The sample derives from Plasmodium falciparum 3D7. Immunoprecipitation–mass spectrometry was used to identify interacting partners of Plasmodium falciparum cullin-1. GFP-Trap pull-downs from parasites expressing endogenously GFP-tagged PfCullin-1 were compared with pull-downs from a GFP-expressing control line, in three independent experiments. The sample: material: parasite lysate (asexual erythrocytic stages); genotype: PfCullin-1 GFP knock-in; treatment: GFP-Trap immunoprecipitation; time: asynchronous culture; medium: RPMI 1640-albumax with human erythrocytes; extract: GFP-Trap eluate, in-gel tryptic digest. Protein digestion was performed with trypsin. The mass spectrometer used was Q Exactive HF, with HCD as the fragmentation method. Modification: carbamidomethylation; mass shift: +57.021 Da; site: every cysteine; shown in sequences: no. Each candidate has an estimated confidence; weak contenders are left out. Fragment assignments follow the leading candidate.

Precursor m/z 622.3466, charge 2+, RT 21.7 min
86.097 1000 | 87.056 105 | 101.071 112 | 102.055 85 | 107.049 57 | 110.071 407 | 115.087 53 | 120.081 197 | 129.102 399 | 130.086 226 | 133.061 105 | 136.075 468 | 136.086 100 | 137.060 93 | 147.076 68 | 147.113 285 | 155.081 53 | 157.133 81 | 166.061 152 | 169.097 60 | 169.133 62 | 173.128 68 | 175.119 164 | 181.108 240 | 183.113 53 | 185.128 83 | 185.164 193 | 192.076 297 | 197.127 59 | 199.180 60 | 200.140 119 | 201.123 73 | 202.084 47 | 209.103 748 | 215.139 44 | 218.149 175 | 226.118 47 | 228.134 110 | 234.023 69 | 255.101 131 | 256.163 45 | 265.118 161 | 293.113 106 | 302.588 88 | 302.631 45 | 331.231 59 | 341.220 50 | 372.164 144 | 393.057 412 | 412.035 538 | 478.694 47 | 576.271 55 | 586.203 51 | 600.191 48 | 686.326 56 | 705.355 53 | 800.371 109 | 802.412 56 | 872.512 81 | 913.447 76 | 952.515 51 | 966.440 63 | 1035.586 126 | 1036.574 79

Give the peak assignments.
86.097 -> immonium L/I | 209.103 -> b2+ | 136.075 -> immonium Y | 110.071 -> immonium H | 129.102 -> y1-H2O+ | 147.113 -> y1+ | 181.108 -> a2+ | 130.086 -> y1-NH3+ | 218.149 -> y2+ | 372.164 -> b3+ | 1035.586 -> y9+ | 200.140 -> y2-H2O+ | 228.134 -> int(NL) | 800.371 -> b7+ | 87.056 -> immonium N | 185.128 -> int(LA) | 157.133 -> int(LA-CO) | 872.512 -> y8+ | 913.447 -> b8+ | 201.123 -> y2-NH3+ | 331.231 -> y3+ | 686.326 -> b6+ | 341.220 -> int(LNL) | 202.084 -> int(SN)

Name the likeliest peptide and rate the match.
#1 AHYSNLNLLAK - 0.99

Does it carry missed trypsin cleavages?
No.

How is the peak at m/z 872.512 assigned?
mz=872.512; ion=y8+; description=the last 8 residues (SNLNLLAK), charge 1+